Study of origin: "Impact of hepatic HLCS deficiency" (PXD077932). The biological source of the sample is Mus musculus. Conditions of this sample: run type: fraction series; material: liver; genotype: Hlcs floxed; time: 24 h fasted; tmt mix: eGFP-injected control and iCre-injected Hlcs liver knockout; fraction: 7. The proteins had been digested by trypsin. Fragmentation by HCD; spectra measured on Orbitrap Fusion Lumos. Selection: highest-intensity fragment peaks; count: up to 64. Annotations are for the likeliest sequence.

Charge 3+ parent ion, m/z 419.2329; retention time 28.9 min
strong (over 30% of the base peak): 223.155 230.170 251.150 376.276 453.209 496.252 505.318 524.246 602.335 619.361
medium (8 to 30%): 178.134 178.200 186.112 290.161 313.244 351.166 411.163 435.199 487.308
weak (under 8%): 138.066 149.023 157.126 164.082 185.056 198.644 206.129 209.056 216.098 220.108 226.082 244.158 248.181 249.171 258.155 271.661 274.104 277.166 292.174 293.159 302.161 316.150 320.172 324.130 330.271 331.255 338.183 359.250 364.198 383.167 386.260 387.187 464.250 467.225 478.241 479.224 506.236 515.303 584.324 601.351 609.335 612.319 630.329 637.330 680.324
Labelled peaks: 376.28 [y1], 505.32 [y2], 619.36 [y3], 251.15 [b2], 338.18 [b3], 453.21 [b4], 524.25 [b5], 637.33 [b6], 359.25 [y1-17], 487.31 [y2-18], 244.16 [y2-18^2+], 601.35 [y3-18], 602.34 [y3-17], 320.17 [b3-18], 435.20 [b4-18], 506.24 [b5-18], 223.16 [a2], 496.25 [a5], 609.34 [a6], 274.10 [int. SDA], 316.15 [int. LSD], 387.19 [int. LSDA], 230.17 [intact tag]
Assignment: HLSDAINEK(tmt)
Match confidence: almost certain
PTMs: a TMT 6/10/11-plex tag on K9 | Calculated mass: 1254.6771 Da | Mass error: -0.2 ppm | Bonds covered: 7 of 8 | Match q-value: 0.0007 | Species: Mus musculus | Precursor neutral mass: 1254.677 Da | Order taken from the database: H1-L2